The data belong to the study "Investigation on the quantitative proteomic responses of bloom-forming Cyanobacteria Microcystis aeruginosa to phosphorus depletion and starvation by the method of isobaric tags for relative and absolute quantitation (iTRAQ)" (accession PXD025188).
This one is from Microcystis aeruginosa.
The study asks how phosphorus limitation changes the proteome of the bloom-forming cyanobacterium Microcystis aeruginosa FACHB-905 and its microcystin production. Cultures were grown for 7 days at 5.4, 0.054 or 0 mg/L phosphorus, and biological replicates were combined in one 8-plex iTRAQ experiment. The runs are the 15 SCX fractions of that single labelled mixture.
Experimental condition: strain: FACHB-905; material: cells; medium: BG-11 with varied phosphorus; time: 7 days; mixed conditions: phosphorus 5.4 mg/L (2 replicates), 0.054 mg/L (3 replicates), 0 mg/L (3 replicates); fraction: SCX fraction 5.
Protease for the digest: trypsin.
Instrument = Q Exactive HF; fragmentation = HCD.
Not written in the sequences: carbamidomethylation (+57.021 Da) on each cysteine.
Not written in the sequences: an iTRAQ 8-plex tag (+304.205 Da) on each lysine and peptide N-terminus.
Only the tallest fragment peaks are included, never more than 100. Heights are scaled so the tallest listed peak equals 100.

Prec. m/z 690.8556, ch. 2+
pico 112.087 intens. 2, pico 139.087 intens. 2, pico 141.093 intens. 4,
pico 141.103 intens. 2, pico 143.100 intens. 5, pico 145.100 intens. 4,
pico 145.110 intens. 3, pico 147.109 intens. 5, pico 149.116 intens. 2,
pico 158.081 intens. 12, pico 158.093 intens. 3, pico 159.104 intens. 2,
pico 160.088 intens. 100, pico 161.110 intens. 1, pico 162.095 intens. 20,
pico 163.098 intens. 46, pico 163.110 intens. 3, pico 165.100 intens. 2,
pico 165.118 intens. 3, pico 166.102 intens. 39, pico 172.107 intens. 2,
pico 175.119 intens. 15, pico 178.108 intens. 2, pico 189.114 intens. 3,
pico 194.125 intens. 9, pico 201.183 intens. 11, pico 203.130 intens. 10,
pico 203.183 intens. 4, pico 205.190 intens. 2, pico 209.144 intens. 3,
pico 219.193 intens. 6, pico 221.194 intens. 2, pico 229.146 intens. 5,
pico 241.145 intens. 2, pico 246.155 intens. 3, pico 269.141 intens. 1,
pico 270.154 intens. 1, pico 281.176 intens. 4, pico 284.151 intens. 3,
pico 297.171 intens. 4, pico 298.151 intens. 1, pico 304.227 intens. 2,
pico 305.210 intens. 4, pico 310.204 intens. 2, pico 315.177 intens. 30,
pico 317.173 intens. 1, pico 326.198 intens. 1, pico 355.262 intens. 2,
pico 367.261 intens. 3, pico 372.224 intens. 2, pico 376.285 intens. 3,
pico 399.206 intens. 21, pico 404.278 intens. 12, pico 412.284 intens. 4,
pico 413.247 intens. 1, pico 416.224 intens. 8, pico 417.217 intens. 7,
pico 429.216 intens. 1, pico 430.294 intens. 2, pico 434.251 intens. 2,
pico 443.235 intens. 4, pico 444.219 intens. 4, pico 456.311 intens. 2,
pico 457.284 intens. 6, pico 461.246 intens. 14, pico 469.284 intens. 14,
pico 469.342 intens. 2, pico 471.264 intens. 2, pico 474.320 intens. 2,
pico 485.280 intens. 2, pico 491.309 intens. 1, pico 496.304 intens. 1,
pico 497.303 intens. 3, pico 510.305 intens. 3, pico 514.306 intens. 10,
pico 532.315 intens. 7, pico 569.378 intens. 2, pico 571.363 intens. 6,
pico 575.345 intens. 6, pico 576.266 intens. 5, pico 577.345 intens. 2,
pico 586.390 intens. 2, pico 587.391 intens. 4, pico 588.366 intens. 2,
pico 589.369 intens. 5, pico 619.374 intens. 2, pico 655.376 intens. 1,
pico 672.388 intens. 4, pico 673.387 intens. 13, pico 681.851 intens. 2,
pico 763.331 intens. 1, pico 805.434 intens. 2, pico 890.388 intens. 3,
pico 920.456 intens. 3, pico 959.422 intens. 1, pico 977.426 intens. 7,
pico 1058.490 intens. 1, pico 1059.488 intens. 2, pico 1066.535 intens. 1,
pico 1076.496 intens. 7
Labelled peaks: 112.087 imm R-NH3, 158.093 y1-NH3, 175.119 y1, 246.155 y2, 305.210 cleaved tag, 315.177 y3-H2O, 376.285 a1, 404.278 b1, 443.235 y4-H2O, 444.219 y4-NH3, 461.246 y4, 491.309 b2, 576.266 y5, 619.374 b4, 672.388 b5-H2O, 681.851 precursor-H2O++, 805.434 b6, 890.388 y9, 920.456 b7, 959.422 y10-H2O, 977.426 y10
First choice: VSGAADDQSAR
Probability: 0.99
Elemental formula: C48[13C]7H93N18[15N]O22
Theoretical neutral mass: 1379.6948 Da
Explained intensity: 20%
Backbone bonds with an ion: 7 of 10
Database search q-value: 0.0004
Protein: Arginine biosynthesis bifunctional protein ArgJ (argJ, B0JYC7)
Protein positions: 287-297
Protein's organism: Microcystis aeruginosa
Residues whose order the peaks leave open: G3-A4, A5-D6, Q8-S9